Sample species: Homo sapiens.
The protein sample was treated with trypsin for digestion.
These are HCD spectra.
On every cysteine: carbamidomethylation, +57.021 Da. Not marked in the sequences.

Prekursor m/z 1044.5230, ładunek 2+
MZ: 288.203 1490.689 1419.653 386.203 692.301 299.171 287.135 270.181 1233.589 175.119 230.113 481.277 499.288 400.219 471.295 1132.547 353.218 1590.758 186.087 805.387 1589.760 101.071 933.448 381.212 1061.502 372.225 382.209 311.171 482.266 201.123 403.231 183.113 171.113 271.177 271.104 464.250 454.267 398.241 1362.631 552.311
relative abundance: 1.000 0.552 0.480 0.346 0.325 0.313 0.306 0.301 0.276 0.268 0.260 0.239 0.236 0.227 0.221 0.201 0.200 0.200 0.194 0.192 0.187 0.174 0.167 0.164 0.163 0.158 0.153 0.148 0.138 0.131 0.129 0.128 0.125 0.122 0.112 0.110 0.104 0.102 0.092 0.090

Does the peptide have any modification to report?
No, nothing to report.

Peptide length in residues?
19 residues in total.

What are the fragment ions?
101.071  imm Q
171.113  int(GL)
175.119  y1
183.113  b2-H2O
186.087  int(QG)
201.123  b2
230.113  int(TQ)
270.181  int(GLV)
271.177  y2-NH3
287.135  int(TQG)
288.203  y2
299.171  int(QGL)
311.171  b3-H2O
386.203  b4
398.241  int(QGLV)
400.219  int(TQGL)
403.231  y3
471.295  a5
481.277  b5-H2O
499.288  b5
692.301  y5
805.387  y6
933.448  y7
1061.502  y8
1132.547  y9
1233.589  y10
1362.631  y11
1419.653  y12
1490.689  y13
1589.760  y14
1590.758  y14 iso1

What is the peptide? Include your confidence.
VTQGLVAGETAQQICEDLR
Est. probability: 0.99
Competing matches: n/a